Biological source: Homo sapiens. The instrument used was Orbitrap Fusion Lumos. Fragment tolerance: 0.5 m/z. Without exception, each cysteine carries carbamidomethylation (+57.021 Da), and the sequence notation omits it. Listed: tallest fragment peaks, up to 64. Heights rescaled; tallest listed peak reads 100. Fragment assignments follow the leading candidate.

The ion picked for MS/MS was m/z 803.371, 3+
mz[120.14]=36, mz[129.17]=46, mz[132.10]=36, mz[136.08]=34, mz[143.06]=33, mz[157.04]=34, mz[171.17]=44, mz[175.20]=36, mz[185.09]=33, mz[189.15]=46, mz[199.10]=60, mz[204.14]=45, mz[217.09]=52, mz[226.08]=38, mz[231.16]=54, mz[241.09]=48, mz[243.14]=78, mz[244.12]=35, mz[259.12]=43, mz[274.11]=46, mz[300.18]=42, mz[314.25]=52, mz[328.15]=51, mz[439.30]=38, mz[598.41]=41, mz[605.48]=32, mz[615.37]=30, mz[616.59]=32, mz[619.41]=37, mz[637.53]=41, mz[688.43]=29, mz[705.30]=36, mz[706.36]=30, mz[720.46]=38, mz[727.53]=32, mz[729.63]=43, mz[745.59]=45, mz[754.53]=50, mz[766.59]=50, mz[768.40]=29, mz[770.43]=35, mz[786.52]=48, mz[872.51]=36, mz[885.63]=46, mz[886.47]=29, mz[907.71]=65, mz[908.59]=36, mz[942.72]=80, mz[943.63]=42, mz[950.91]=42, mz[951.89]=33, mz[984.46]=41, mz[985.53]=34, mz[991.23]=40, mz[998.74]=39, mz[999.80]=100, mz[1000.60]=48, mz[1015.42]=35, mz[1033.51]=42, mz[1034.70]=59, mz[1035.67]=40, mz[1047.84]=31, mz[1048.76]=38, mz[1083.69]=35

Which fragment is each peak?
243.14 is b2+; 314.25 is b3+; 786.52 is y14++; 729.63 is y13++; 619.41 is y11++; 872.51 is y8+; 175.20 is y1+; 1083.69 is y19++; 136.08 is imm(Y); 1047.84 is y18++; 615.37 is y5+; 768.40 is b13++

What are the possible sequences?
NQALNT(+79.97)DNYGHDLASVQALQR (probable, 95%)

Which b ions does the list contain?
b2, b3 and b13.

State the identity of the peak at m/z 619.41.
m/z 619.41: y11++, the last 11 residues (HDLASVQALQR), charge 2+.

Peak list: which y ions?
y1, y5, y8, y11, y13, y14, y18 and y19.